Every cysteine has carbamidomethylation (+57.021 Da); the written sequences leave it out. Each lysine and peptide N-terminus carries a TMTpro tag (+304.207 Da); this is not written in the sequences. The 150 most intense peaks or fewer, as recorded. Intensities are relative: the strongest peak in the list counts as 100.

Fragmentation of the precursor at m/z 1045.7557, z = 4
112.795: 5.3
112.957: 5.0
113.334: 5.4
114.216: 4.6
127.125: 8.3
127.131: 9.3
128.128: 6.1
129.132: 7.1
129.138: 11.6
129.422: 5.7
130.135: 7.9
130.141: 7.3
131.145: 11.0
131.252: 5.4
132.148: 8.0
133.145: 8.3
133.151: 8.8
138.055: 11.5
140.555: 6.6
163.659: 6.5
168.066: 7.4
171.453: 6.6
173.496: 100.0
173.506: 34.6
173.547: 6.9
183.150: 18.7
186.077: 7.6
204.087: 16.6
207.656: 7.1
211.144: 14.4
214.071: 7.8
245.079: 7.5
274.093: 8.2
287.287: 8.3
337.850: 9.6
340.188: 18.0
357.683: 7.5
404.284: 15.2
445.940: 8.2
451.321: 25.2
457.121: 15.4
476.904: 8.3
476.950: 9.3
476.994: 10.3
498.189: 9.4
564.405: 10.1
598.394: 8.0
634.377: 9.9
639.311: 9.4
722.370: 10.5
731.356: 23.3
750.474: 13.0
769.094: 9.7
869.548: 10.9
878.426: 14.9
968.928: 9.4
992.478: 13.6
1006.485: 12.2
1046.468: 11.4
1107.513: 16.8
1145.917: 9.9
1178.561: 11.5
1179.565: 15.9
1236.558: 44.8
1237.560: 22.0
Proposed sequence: no confident match
Precursor neutral mass: 4178.994 Da

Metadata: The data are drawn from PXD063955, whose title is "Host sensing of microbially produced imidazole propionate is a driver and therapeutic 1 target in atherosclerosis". Biological source: Mus musculus. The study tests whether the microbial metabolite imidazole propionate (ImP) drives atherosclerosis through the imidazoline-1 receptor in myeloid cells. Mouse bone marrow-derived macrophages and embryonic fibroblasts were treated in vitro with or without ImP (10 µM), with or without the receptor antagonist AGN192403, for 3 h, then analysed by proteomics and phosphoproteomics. Digestion protease: trypsin. Spectra were acquired by HCD fragmentation; the instrument was Orbitrap Fusion.